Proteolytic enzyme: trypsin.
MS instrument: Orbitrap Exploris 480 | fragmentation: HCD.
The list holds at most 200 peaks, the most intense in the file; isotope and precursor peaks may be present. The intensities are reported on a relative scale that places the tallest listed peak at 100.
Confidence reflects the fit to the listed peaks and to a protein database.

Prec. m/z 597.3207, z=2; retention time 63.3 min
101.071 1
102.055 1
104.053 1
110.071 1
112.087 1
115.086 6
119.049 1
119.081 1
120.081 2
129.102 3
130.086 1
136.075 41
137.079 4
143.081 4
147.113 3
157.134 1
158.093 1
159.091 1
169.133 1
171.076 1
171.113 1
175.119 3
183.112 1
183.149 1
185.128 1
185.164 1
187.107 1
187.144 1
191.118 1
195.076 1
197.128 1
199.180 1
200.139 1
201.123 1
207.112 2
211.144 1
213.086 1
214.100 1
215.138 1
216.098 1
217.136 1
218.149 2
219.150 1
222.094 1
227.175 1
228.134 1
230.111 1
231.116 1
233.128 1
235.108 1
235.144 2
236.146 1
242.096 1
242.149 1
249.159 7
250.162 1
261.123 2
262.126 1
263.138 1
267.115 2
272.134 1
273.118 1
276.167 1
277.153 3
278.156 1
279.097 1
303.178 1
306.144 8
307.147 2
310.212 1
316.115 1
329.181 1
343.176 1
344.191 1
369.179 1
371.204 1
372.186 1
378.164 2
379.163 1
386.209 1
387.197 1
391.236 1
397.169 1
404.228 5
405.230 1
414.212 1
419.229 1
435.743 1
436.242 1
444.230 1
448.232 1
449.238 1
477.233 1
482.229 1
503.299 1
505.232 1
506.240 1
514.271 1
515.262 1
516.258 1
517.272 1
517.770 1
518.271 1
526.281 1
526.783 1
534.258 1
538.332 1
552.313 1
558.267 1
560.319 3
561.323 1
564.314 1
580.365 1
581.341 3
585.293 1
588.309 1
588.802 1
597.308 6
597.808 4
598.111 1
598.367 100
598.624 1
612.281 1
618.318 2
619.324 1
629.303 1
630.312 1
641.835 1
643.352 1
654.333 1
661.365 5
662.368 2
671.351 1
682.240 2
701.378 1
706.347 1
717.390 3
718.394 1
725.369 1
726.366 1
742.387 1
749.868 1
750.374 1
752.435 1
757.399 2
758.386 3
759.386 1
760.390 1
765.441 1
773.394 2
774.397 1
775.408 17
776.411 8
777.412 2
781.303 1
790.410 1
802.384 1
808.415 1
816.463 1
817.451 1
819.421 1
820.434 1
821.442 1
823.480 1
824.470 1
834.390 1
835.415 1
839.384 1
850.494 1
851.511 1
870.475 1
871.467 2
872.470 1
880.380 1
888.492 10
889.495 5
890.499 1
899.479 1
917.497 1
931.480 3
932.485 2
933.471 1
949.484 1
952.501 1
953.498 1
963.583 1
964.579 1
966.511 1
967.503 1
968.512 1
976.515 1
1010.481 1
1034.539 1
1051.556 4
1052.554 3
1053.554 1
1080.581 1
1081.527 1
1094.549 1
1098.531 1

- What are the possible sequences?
  AAYLNTGVWAK - near certain

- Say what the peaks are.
  136.075 Imm-Y, 775.408 y_7, 888.492 y_8, 306.144 b_3, 776.411 y_7 isotope, 249.159 int. YL-28, 115.086 a_2, 404.228 y_3, 889.495 y_8 isotope, 661.365 y_6, 143.081 b_2, 1051.556 y_9, 137.079 Imm-Y isotope, 560.319 y_5, 129.102 y_1-18, 758.386 y_7-17, 147.113 y_1, 277.153 int. YL, 1052.554 y_9 isotope, 218.149 y_2, 662.368 y_6 isotope, 207.112 int. AY-28, 777.412 y_7 2nd isotope, 757.399 y_7-18, 871.467 y_8-17, 307.147 b_3 isotope, 759.386 y_7-17 isotope, 250.162 int. YL-28 isotope, 405.230 y_3 isotope, 561.323 y_5 isotope, 235.108 int. AY, 130.086 y_1-17, 890.499 y_8 2nd isotope, 372.186 int. NTGV, 159.091 Imm-W, 216.098 int. NT, 228.134 int. LN, 1053.554 y_9 2nd isotope, 517.770 y_9-17^2+, 503.299 y_4, 273.118 int. NTG, 870.475 y_8-18, 872.470 y_8-17 isotope, 200.139 y_2-18, 588.802 parent-17^2+, 419.229 b_4, 588.309 parent-18^2+, 643.352 y_6-18, 526.281 y_9^2+, 278.156 int. YL isotope, 515.262 b_5-18, 391.236 a_4, 518.271 y_9-17^2+ isotope, 517.272 y_9-18^2+, 790.410 b_8, 219.150 y_2 isotope, 201.123 y_2-17, 343.176 int. GVW, 414.212 int. GVWA, 760.390 y_7-17 2nd isotope, 526.783 y_9^2+ isotope, 436.242 y_8-18^2+ isotope, 435.743 y_8-18^2+, 329.181 int. LNT
Apparently also in the isolation window: VYDVVISDGAR, charge 2, m/z 597.31; its peaks: 175.119 y_1, 263.138 b_2, 303.178 y_3, 378.164 b_3, 477.233 b_4, 505.232 y_5, 618.318 y_6, 717.390 y_7, 931.480 y_9, 1094.549 y_10